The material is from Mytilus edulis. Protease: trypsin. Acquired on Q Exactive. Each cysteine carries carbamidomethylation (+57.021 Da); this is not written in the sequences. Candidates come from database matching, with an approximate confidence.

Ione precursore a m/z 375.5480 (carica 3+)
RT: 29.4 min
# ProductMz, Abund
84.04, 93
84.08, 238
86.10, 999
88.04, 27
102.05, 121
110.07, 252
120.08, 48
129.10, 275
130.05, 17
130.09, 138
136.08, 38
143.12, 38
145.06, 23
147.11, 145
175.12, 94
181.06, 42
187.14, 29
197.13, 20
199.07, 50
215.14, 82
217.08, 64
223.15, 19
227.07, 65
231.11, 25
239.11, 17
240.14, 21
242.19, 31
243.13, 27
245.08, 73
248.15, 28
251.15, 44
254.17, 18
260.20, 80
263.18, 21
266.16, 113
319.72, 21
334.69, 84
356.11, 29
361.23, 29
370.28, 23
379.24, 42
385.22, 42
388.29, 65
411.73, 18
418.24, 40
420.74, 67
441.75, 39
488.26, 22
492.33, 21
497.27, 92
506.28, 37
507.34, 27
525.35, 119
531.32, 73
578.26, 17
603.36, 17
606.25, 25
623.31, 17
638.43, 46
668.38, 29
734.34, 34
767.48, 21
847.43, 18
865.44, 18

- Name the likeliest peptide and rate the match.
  {"IEDEIHKLK": 0.99}

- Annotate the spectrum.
  y1 147.11, y2 260.20, y3 388.29, y4 525.35, y4++ 263.18, y5 638.43, y5++ 319.72, y6 767.48, y7++ 441.75, y8++ 506.28, b2 243.13, b7 865.44, y1-H2O 129.10, y1-NH3 130.09, y2-H2O 242.19, y3-H2O 370.28, y4-H2O 507.34, y8-H2O++ 497.27, b7-H2O 847.43, a2 215.14, int ED-CO 217.08, int IH-CO 223.15, int ED-H2O 227.07, int ED 245.08, int IH 251.15, int HK 266.16, int IHK 379.24, E-H2O immonium 84.04, K-NH3 immonium 84.08, L/I immonium 86.10, D immonium 88.04, E immonium 102.05, H immonium 110.07

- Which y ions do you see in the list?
  y1, y2, y3, y4, y5, y6, y7 and y8.

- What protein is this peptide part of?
  MRPS27 (MEDL_52576, A0A8S3UC83), residues 322 to 330.

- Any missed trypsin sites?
  1 left uncut: after K7.